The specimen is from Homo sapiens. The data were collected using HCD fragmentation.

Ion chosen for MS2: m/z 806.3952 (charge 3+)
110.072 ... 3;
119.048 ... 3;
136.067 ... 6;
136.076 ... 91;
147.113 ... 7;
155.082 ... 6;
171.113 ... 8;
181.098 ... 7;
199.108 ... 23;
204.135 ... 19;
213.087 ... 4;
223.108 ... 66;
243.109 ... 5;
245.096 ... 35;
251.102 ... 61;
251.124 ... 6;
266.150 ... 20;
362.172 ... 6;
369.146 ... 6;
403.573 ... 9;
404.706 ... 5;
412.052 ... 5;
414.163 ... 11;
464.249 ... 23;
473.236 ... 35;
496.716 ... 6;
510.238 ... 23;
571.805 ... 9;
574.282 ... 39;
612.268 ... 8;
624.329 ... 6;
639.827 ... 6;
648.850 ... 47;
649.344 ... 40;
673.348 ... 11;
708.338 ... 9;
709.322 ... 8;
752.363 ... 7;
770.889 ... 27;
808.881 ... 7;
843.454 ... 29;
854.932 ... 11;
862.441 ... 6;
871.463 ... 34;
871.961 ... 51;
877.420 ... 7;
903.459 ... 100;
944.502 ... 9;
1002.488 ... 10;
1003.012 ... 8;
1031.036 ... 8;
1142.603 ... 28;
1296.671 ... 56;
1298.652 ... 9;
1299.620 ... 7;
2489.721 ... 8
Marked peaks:
ion	m/z
y1 +K	147.113
y2 +G	204.135
y5 +GPD	473.236
y6 +T	574.282
y7 +V	673.348
y9 +GL	843.454
y10 +T	944.502
y12 +PT	1142.603
y12(2+)	571.805
y14 +PG	1296.671
y14(2+)	648.850
y16(2+) +PM[+15.9949]	770.889
y18(2+) +PA	854.932
y19(2+) +P	903.459
b2 +SY	251.102
b3 +Y	414.163
b5 +PT	612.268
b6 +P	709.322
b8 +PA	877.420
y10-17(2+)	464.249
y14-18(2+)	639.827
y19-64(2+)	871.463
a2	223.108
int. PG	155.082
int. GL	171.113
int. PT-18	181.098
int. PT	199.108
int. PD	213.087
int. PM[+15.9949]	245.096
int. PPA	266.150
int. YPT	362.172
int. PPAPM[+15.9949]	510.238
immonium Y	136.076
y19-64(2+) 13C	871.961
Rank 1: SYYPTPPAPM[+15.9949]PGPTTGLVTGPDGK (99%)
Mass error: +0.7 ppm; Species: Homo sapiens; Observed mass: 2416.164 Da; Order not shown by the fragments: S1-Y2, P4-T5, P7-A8, P9-M10, P11-G12, P13-T14, G16-L17, G20-D22